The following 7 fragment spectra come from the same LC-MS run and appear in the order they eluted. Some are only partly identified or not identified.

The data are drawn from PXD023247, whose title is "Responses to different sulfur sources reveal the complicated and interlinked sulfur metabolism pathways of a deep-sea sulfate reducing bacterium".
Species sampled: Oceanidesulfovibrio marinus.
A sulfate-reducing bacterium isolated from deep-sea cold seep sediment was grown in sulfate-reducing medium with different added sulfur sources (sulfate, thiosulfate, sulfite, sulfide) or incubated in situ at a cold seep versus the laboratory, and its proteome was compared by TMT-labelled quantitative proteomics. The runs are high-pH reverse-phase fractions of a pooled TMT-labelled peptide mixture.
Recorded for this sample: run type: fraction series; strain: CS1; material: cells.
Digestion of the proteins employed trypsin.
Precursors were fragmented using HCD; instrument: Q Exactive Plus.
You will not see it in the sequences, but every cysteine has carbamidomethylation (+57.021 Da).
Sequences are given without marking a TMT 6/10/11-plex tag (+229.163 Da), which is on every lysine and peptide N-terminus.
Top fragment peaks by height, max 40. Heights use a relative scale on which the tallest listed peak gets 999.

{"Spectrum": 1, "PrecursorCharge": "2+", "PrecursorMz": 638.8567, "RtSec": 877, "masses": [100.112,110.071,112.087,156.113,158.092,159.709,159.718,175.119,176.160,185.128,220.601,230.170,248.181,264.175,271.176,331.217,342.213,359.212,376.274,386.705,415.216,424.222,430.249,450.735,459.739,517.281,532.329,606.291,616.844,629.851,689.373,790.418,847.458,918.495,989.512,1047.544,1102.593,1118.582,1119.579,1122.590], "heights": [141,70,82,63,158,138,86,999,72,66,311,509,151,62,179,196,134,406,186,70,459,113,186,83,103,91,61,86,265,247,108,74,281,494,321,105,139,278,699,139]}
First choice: EASATTGAALR (95%)
Elemental formula: C50[13C]4H94N15[15N]O19 | Theoretical neutral mass: 1275.6986 Da | Bond coverage: 7 of 10 | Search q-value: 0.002
Annotated peaks: immonium R-NH3 112.087, y1-NH3 158.092, y1 175.119, int. AL 185.128, intact tag 230.170, y2-NH3 271.176, a1 331.217, y3-NH3 342.213, b1 359.212, b2 430.249, b3 517.281, p-H2O 2+ 629.851, b5 689.373, b6 790.418, y9 847.458, y10 918.495, b9 989.512, b10 1102.593

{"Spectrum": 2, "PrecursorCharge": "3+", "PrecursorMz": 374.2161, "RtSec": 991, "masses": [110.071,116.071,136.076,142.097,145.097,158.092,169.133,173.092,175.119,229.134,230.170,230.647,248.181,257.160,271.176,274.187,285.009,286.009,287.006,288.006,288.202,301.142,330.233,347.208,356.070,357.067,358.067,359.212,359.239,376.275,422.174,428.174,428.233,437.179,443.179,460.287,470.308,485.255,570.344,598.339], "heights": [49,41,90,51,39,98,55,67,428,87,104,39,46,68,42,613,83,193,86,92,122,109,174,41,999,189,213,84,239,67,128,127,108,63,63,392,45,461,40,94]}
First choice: none found

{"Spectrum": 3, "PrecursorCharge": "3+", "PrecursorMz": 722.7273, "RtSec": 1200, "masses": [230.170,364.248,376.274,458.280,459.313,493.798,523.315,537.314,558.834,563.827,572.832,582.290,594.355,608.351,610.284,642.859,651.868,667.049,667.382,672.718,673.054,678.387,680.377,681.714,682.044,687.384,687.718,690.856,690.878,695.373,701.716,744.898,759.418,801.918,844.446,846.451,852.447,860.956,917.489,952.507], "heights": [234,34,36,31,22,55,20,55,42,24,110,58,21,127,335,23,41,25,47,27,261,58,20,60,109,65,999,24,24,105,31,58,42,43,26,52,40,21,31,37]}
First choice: no confident match

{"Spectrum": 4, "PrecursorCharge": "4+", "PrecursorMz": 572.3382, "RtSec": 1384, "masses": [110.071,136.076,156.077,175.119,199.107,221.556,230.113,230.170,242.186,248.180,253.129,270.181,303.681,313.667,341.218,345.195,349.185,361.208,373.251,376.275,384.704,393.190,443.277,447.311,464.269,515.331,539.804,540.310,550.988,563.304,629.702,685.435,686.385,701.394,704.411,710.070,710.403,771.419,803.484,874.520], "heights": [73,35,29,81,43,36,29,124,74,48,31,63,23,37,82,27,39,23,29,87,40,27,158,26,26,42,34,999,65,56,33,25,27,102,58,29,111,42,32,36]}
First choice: SAKPEMALDQKPQR (30%); else another sequence or form (70%)
Annotated peaks: y1 175.119, intact tag 230.170, b3 2+ 373.251, y5 2+ 443.277, b11 3+ 629.702, b9 2+ 701.394, y11 2+ 771.419

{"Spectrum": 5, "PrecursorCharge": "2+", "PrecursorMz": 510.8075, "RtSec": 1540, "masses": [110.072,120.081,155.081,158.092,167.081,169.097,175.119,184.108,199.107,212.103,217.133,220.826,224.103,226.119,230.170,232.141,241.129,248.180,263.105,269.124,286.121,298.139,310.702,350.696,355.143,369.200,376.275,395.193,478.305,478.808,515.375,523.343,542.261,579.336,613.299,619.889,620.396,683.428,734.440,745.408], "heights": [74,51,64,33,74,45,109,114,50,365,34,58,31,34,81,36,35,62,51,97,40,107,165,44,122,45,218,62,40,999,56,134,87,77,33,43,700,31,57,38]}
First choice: no peptide assigned

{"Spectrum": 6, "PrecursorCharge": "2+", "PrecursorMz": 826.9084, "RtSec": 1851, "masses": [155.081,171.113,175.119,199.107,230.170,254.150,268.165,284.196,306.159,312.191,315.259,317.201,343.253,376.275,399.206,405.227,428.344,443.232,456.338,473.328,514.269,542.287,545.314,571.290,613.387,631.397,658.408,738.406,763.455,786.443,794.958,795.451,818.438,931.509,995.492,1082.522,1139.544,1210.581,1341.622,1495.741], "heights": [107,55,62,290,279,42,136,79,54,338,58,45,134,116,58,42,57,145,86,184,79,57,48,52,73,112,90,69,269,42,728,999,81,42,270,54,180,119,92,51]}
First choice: no reliable match

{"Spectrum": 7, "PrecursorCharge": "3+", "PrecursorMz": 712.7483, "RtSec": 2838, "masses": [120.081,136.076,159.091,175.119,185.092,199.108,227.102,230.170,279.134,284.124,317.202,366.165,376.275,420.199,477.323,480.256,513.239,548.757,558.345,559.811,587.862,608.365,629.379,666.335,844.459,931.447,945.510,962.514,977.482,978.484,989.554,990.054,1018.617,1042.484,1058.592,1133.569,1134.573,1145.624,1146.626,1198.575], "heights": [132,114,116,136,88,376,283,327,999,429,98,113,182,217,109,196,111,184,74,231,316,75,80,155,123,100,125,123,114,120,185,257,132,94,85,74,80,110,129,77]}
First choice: SLQAFADRPLSLMTK (95%)
Elemental formula: C90[13C]8H164N22[15N]2O26S | Theoretical neutral mass: 2135.2178 Da | Bond coverage: 8 of 14 | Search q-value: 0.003
Annotated peaks: immonium F 120.081, intact tag 230.170, b1 317.202, y1 376.275, y2 477.323, b3 558.345, b8 2+ 559.811, y8 2+ 587.862, y3 608.365, b4 629.379, b7 962.514, y7 1018.617